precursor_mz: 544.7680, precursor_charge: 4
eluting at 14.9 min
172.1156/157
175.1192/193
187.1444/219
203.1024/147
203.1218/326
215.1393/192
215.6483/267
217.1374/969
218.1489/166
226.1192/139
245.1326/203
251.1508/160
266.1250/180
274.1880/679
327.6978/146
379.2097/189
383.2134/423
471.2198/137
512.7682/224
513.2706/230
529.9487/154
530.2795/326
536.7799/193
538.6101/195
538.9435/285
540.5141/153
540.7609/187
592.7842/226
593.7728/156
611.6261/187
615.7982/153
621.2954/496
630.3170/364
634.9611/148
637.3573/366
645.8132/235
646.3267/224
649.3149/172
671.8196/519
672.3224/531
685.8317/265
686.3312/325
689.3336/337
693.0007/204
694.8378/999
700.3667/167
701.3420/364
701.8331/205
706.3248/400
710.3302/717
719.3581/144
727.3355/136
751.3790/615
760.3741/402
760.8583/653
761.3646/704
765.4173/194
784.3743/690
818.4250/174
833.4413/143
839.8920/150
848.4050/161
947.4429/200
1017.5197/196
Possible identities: {"VMIHQPQTGC[Carbamidomethyl]GGHVEDVRR": "very high"}
Modifications: carbamidomethylation on C10
Formula: C89H146N32O28S2
Precursor error: +0.1 ppm
Backbone bonds with an ion: 11 of 18
Neutral mass: 2175.043 Da
Explained peaks: 175.1192 -> y1+; 203.1218 -> a2+; 215.6483 -> y3++; 379.2097 -> int IHQ; 512.7682 -> y9++; 513.2706 -> y9++ 13C; 540.5141 -> parent-NH3++++; 540.7609 -> parent-NH3++++ 13C; 592.7842 -> y10++; 611.6261 -> y16+++; 621.2954 -> y11++; 649.3149 -> y17+++; 671.8196 -> y12++; 672.3224 -> y12++ 13C; 693.0007 -> y18+++; 727.3355 -> y13-NH3++; 784.3743 -> y14++; 839.8920 -> y15-NH3++; 848.4050 -> y15++

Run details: This one is from Arabidopsis thaliana. The sample: material: whole seedlings; time: 11 days old. Peptides were generated by digestion with trypsin. The mass spectrometer used was Orbitrap Fusion Lumos, with HCD as the fragmentation method.